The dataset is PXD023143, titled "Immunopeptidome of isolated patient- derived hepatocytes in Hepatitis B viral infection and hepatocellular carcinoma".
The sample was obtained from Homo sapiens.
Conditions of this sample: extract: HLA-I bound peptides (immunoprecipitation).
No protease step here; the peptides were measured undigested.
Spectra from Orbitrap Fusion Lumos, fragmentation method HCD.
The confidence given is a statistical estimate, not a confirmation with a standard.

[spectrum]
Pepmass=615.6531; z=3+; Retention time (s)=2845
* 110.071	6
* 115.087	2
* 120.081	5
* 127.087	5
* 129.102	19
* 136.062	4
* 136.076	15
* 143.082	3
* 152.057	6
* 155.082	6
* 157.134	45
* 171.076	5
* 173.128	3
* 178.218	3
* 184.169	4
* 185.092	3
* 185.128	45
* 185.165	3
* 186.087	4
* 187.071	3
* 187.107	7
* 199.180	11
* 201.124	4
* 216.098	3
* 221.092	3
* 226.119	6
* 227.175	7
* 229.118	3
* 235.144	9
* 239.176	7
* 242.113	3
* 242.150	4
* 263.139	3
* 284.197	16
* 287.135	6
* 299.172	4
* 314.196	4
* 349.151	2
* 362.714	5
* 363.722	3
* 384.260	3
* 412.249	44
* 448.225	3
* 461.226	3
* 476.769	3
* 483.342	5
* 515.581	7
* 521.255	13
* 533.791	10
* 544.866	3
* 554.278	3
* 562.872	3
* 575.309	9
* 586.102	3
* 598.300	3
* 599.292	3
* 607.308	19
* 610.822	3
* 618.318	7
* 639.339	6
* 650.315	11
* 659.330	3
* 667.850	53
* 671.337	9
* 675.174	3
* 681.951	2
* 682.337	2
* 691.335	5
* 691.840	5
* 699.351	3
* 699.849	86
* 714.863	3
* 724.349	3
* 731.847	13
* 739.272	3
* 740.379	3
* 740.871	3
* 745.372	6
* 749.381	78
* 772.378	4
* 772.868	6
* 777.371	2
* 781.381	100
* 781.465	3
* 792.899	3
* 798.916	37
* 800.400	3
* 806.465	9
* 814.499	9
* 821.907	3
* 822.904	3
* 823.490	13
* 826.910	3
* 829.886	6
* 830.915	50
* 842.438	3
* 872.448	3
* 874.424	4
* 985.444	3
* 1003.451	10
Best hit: ALVYGQM[+15.9949]NEPPGARARV
Match confidence: very strong
Formula: C79H129N25O24S
Theoretical neutral mass: 1843.9363 Da
Error: +0.6 ppm
Share of listed intensity explained: 72%
Protein match: ATP synthase F(1) complex subunit beta, mitochondrial (ATP5F1B, P06576)
Peak assignments:
127.087 internal PG-CO
136.076 Imm-Y
155.082 internal PG
157.134 a2
185.128 b2
186.087 internal GQ
221.092 internal YG
226.119 internal PGA
235.144 internal VY-CO
263.139 internal VY
284.197 b3
349.151 internal YGQ
363.722 y7++
412.249 y8++
476.769 y9++
521.255 y14+++
533.791 y10++
554.278 y15+++
575.309 y11-CH4SO++
598.300 y11-H2O++
607.308 y11++
639.339 y12-CH4SO++
667.850 y13-CH4SO++
671.337 y12++
691.335 y13-NH3++
691.840 y13-NH3++ iso1
699.849 y13++
749.381 y14-CH4SO++
772.378 y14-H2O++
772.868 y14-NH3++
781.381 y14++
798.916 y15-CH4SO++
806.465 y8-NH3
821.907 y15-H2O++
823.490 y8
830.915 y15++